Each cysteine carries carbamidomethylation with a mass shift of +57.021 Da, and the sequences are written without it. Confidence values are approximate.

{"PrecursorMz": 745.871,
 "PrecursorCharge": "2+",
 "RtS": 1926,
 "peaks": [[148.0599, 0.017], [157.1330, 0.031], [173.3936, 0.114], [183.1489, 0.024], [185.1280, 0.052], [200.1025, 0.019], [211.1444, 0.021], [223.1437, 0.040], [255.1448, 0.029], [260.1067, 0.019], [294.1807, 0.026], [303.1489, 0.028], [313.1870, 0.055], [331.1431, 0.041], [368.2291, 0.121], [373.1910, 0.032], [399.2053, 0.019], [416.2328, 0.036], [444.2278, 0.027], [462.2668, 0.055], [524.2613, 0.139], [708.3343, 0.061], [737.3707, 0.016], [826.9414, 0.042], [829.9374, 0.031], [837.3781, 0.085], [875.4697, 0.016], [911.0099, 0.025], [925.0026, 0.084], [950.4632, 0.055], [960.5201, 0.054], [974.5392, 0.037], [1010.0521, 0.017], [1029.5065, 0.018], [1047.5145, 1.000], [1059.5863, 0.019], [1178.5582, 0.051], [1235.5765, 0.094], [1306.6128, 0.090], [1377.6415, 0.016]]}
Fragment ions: [(462.2668, "y4"), (708.3343, "y6 +MD"), (837.3781, "y7 +Q[Deamidated]"), (950.4632, "y8 +L"), (1047.5145, "y9 +P"), (524.2613, "y9(2+)"), (1178.5582, "y10 +M"), (1235.5765, "y11 +G"), (1306.6128, "y12 +A"), (1377.6415, "y13 +A"), (185.1280, "b2 +LA"), (313.1870, "b4 +AG"), (444.2278, "b5 +M"), (1029.5065, "y9-H2O"), (157.1330, "a2"), (416.2328, "a5"), (183.1489, "int. PL-CO"), (200.1025, "int. AAG"), (211.1444, "int. PL"), (260.1067, "int. AGM"), (331.1431, "int. AAGM"), (399.2053, "int. GMPL")]
What it could be:
* LAAGMPLQ[Deamidated]MDSTVR (confidence 0.99)
PTMs: deamidation on Q8
Elemental formula: C62H107N17O21S2
Calculated mass: 1489.7269 Da
Intensity explained: 73%
Bond coverage: 9 of 13
Protein match: Endolytic murein transglycosylase (mltG, A0A0D8FXI7)
Protein positions: 237-250
Observed mass: 1489.727 Da

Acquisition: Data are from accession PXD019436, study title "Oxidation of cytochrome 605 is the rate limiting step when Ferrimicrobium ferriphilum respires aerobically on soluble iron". Species: Ferrimicrobium acidiphilum DSM 19497. Sample details: run type: fraction series; strain: DSM 19497; material: cells; fraction: basic reverse phase fraction 09. The proteins had been digested by trypsin. Peptides were fragmented with HCD and the spectra were recorded on Orbitrap Fusion.